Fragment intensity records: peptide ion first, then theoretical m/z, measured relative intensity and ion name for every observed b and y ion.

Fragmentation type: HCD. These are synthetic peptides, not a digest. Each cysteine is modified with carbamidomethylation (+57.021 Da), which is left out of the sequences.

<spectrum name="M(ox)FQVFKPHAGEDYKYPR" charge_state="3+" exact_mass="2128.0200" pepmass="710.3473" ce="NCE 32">
<productMz>175.119 272.172 295.111 363.700 423.170 435.235 514.246 522.238 549.764 563.330 618.294 666.820 702.324 726.393 730.868 804.402 841.420 853.936 917.965 970.463 991.500 1027.484 1031.513 1098.521 1235.580 1332.633</productMz>
<y>21 20 29 9 53 17 3 11 11 12 32 100 9 44 26 38 15 41 19 4 17 46 4 46 10 64</y>
<annotation>"y1" "y2" "b2" "y5^2" "b3" "y3" "y8^2" "b4" "y9^2" "y4" "y10^2" "y11^2" "b12^2" "y5" "y12^2" "y13^2" "y6" "y14^2" "y15^2" "y7" "y16^2" "y8" "b8" "y9" "y10" "y11"</annotation>
</spectrum>

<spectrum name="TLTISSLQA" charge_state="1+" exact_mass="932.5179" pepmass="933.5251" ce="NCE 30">
<productMz>215.139 218.114 316.187 331.198 429.271 505.262 516.303</productMz>
<y>87 55 100 16 19 15 18</y>
<annotation>"b2" "y2" "b3" "y3" "b4" "y5" "b5"</annotation>
</spectrum>

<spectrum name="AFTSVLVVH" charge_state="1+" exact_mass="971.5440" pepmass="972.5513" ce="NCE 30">
<productMz>156.077 219.113 255.145 320.160 354.214 407.193 467.298 506.261 566.366 619.345 653.398 718.413 754.446 817.482 901.514</productMz>
<y>100 14 90 22 60 17 52 71 9 97 6 61 7 8 7</y>
<annotation>"y1" "b2" "y2" "b3" "y3" "b4" "y4" "b5" "y5" "b6" "y6" "b7" "y7" "b8" "y8"</annotation>
</spectrum>

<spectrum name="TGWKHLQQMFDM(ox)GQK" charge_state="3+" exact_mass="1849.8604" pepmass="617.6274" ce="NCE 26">
<productMz>147.113 159.076 332.193 345.156 426.230 479.228 490.259 500.715 555.779 594.255 610.310 621.286 629.313 686.827 689.816 723.394 741.324 753.863 760.345 788.855 846.903 851.452 852.885 872.364 875.414 1000.423</productMz>
<y>20 27 13 20 80 40 67 7 47 40 13 20 20 53 20 33 100 60 13 7 40 27 13 73 27 40</y>
<annotation>"y1" "b2" "y3" "b3" "b7^2" "y4" "b8^2" "y8^2" "b9^2" "y5" "b5" "y10^2" "b10^2" "b11^2" "y11^2" "b6" "y6" "y12^2" "b12^2" "b13^2" "y13^2" "b7" "b14^2" "y7" "y14^2" "y8"</annotation>
</spectrum>